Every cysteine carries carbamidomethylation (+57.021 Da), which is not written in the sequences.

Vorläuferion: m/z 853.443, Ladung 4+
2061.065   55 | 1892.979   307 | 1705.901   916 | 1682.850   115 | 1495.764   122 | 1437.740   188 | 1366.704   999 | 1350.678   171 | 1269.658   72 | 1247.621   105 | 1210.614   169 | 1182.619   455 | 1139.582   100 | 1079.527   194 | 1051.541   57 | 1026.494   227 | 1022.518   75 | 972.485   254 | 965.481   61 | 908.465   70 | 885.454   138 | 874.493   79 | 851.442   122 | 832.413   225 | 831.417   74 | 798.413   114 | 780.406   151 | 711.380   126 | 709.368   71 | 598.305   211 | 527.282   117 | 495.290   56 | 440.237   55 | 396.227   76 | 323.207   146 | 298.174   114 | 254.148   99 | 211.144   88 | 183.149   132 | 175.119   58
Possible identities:
* ASLPPKPGTMAAGGGGPAPLSSAAPSPLSSSLGTAGHR 90%
Mods: none; Observed mass: 3409.743 Da; Residues the ladder does not order: A1-G16, P17-A18, P19-L20, S22-A23, P27-L28, G33-T34, A35-H37
Marked peaks:
y1 175.119
LP-CO internal 183.149
LP internal 211.144
b3-H2O 254.148
SLP internal 298.174
PPK internal 323.207
y4 440.237
PLSSAA internal 527.282
y6 598.305
y7 711.380
y8-H2O 780.406
y8 798.413
y9 885.454
b21++ 908.465
y10 972.485
y22-NH3++ 1022.518
y12 1182.619
y13 1269.658
b16 1350.678
y14 1366.704
y15 1437.740
y18 1682.850
y20 1892.979
y22 2061.065

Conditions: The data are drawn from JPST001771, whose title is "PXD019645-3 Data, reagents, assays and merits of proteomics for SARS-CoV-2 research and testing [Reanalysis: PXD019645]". Recorded for this sample: material: cells. Digested with trypsin. Mass spectrometer: Orbitrap Fusion Lumos.